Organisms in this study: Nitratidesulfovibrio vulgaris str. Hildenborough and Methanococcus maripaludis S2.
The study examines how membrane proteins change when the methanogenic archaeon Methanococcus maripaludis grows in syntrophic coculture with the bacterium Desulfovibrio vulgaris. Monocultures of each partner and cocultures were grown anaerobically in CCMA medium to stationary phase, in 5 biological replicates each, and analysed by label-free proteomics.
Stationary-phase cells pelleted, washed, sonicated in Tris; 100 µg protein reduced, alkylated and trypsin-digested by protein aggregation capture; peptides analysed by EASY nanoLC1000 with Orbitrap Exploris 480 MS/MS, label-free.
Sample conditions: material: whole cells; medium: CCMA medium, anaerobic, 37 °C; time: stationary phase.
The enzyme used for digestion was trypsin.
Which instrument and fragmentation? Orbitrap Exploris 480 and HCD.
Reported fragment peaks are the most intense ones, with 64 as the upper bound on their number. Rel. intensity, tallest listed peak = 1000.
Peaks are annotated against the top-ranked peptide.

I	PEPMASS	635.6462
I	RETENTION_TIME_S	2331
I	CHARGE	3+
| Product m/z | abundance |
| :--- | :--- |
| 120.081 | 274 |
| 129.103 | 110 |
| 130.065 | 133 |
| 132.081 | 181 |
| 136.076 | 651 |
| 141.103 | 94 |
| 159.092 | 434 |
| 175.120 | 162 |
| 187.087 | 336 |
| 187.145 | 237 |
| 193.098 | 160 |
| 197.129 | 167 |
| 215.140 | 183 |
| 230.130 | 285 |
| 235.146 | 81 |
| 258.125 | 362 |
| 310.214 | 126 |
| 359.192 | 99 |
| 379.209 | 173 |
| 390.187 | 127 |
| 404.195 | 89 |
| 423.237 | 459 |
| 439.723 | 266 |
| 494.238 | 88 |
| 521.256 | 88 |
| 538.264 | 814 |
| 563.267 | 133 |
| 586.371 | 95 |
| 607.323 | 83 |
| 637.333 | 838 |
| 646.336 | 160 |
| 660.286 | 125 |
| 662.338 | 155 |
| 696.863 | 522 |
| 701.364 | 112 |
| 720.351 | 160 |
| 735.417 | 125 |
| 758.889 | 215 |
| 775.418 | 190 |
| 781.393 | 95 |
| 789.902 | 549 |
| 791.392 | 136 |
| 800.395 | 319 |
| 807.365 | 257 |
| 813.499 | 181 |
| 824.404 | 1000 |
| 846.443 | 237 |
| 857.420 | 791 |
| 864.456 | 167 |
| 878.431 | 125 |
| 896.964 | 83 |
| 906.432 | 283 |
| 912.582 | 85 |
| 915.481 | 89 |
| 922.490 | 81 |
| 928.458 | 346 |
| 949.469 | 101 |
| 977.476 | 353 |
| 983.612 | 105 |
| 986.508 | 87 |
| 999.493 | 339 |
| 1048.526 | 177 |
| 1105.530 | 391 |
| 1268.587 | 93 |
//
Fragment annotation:
ion	m/z
y1	175.12
y3	423.24
y4	538.26
y5	637.33
y6	800.40
y7	857.42
y8	928.46
y9	999.49
y12++	701.36
y13++	758.89
y14++	824.40
b2	258.13
b6	807.37
b7	906.43
b8	977.48
b10	1105.53
b11	1268.59
a2	230.13
a8	949.47
imm. F	120.08
imm. Y	136.08
imm. W	159.09
Best hit: AWMDRFVAAGYVDTFR
Assignment confidence: 99%
Modified residues: none
Share of listed intensity explained: 57%
Bonds covered: 12 of 15
Protein: Exodeoxyribonuclease III (xth, Q726D2)
Location: 178-193
Protein's organism: Nitratidesulfovibrio vulgaris
Precursor neutral mass: 1903.917 Da
Residues whose order the peaks leave open: A1-W2, R5-F6, T14-F15